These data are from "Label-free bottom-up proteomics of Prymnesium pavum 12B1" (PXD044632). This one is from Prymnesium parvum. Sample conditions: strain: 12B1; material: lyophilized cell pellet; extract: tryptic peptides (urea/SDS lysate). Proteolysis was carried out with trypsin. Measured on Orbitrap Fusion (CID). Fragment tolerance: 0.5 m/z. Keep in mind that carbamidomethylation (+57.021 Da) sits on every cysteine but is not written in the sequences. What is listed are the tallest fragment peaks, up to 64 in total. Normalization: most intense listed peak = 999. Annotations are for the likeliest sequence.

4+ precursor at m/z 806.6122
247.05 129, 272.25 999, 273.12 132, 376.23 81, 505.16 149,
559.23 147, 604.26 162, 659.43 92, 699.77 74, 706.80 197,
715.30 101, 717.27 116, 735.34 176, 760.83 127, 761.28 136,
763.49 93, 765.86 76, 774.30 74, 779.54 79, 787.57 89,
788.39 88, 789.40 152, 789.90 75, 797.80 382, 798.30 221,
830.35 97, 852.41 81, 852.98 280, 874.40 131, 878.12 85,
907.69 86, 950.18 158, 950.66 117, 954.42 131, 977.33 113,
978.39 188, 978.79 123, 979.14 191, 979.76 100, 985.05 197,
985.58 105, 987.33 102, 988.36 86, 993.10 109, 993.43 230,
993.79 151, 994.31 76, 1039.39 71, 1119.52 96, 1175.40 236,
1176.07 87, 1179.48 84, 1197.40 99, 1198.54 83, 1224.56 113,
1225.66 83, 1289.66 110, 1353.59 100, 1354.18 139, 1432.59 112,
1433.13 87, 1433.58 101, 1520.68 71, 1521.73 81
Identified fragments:
y2 +PR	272.25
y8	830.35
y15++	852.41
y23+++	874.40
y26+++ +EEV	993.43
b2 +M(+15.99)V	247.05
b3 +E	376.23
b4 +E	505.16
b5 +V	604.26
b6 +M	735.34
b8 +SR	978.39
b13	1520.68
b13++	760.83
b19++	1119.52
b20++ +R	1197.40
b22++ +PS	1289.66
b26+++	985.05
y7-H2O	715.30
b6-H2O or y19+++	717.27
b13 iso1	1521.73
Putative peptide: M(+15.99)VEEVMSRPETSQPDDQVYRPSMAGDPR (prob. 90%)
PTMs: oxidation on M1
Calculated mass: 3222.4380 Da
Mass error: -5.7 ppm
Intensity explained: 39%
Bond coverage: 11 of 27
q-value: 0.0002
Protein: PDZ domain-containing protein (AB1Y20_008294, A0AB34ITX8)